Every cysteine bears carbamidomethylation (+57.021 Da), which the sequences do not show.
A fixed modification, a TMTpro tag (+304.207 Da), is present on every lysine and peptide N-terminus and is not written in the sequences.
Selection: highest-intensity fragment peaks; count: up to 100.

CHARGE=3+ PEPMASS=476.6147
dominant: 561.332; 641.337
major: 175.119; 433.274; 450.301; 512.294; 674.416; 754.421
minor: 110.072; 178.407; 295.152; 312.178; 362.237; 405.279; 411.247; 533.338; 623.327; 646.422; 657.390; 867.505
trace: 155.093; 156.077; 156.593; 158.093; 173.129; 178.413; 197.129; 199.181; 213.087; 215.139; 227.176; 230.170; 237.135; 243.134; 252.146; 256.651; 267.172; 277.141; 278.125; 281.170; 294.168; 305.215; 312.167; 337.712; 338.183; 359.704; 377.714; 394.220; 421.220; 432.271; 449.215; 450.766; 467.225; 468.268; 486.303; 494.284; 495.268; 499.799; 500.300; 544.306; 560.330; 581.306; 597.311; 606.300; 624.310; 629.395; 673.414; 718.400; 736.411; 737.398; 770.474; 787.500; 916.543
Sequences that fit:
1. GAQLLETVHR [99%]
Modifications: only the fixed ones
Calculated monoisotopic mass: 1426.8217 Da
Mass error: +0.4 ppm
Matched intensity: 85%
Species: Homo sapiens
Cleavage: one end was not made by the enzyme
Order taken from the database: none
Labelled peaks:
mz,ion
110.072,H immonium
156.593,y2^2
158.093,y1-17
175.119,y1
199.181,int LL-28
215.139,int LE-28
227.176,int LL
237.135,int VH
243.134,int LE
256.651,y4^2
294.168,y2-18
295.152,y2-17
305.215,tag ion
312.167,y5-18^2
312.178,y2
338.183,int TVH
362.237,b1
377.714,y6^2
394.220,y3-17
405.279,a2
411.247,y3
433.274,b2
467.225,int ETVH
494.284,y4-18
495.268,y4-17
512.294,y4
533.338,a3
544.306,b3-17
561.332,b3
623.327,y5-18
624.310,y5-17
641.337,y5
646.422,a4
657.390,b4-17
674.416,b4
736.411,y6-18
737.398,y6-17
754.421,y6
770.474,b5-17
787.500,b5
867.505,y7
916.543,b6

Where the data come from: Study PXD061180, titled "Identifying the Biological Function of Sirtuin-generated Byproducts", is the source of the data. The analysed material came from Homo sapiens. The sample: strain: HCT116; material: cell lysate; extract: soluble fraction after 48-58 °C heat gradient; multiplexed treatments: water control, O-acetyl-ADP-ribose, ADP-ribose, nicotinamide, NAD, AMP (1 mM each). Protease: trypsin. Instrument: Orbitrap Fusion Lumos (fragmentation by HCD).